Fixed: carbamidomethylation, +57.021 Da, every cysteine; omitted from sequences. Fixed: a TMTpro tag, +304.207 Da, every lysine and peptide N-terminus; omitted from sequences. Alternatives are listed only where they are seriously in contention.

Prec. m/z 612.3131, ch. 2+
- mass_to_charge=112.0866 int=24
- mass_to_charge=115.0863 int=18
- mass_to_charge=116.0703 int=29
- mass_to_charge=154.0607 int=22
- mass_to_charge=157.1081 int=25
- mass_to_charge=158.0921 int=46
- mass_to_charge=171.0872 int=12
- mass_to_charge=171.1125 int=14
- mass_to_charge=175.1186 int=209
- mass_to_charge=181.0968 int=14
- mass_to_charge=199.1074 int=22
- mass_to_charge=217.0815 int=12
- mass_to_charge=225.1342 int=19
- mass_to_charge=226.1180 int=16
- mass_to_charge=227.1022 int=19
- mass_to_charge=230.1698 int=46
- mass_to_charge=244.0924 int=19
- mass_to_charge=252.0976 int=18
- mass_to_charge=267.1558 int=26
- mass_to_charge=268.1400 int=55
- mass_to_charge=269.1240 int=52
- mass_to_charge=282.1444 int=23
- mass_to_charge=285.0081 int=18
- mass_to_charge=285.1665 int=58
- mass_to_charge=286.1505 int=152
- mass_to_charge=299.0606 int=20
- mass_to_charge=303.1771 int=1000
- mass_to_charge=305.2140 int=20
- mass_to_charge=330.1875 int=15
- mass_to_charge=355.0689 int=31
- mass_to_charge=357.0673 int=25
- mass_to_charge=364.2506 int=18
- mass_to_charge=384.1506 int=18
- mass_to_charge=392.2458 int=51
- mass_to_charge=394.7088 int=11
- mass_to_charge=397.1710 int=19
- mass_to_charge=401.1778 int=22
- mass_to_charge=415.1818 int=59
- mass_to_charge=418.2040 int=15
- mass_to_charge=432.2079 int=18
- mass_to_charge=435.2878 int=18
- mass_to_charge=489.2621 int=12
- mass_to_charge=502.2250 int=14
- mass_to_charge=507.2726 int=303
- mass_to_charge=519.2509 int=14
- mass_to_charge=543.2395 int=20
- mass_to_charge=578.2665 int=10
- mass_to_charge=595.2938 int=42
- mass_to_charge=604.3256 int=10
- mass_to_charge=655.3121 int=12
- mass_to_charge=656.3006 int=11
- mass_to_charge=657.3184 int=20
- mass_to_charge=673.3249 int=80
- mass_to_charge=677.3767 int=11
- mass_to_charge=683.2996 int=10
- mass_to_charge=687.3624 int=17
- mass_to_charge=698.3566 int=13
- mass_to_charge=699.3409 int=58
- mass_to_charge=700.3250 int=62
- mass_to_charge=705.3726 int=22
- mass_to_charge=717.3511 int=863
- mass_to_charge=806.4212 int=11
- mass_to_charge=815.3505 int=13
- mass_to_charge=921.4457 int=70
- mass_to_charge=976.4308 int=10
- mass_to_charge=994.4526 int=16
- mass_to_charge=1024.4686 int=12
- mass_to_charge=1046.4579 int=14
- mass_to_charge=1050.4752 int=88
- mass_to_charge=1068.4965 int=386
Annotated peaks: y1 = 175.1186, y2 = 303.1771, y3 = 418.2040, y4 = 519.2509, y6 = 717.3511, b1 = 392.2458, b2 = 507.2726, b3 = 604.3256, b4 = 705.3726, b5 = 806.4212, b6 = 921.4457, y1-H2O = 157.1081, y1-NH3 = 158.0921, y2-H2O = 285.1665, y2-NH3 = 286.1505, y3-NH3 = 401.1778, y4-NH3 = 502.2250, y6-H2O = 699.3409, y6-NH3 = 700.3250, y7-NH3 = 815.3505, b2-H2O = 489.2621, b4-H2O = 687.3624, a1 = 364.2506, a4 = 677.3767, int. PT-CO = 171.1125, int. PT-H2O = 181.0968, int. PT = 199.1074, int. TD = 217.0815, int. DQ = 244.0924, int. DPTT = 415.1818, int. PTTDQ = 543.2395, immonium R-NH3 = 112.0866, tag ion = 305.2140
Best hit: SDPTTDQR
Probability: 0.99
Mods: only the fixed ones
Calculated mass: 1222.6114 Da
Mass error: +0.2 ppm
Matched intensity: 72%
Cleavages seen: 7 of 7
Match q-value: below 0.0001
Source protein: Serum response factor (Srf, Q9JM73)
Location: 224-231
Taxon: Mus musculus
Neutral mass: 1222.612 Da
Order taken from the database: none

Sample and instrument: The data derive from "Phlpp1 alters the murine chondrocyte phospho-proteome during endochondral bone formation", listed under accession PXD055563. The sample derives from Mus musculus. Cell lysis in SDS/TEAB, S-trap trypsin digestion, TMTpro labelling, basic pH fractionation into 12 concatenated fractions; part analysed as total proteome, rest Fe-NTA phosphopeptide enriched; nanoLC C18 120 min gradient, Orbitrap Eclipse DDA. The sample: material: chondrocytes; extract: total protein (unenriched); fraction: 09. Digest: trypsin.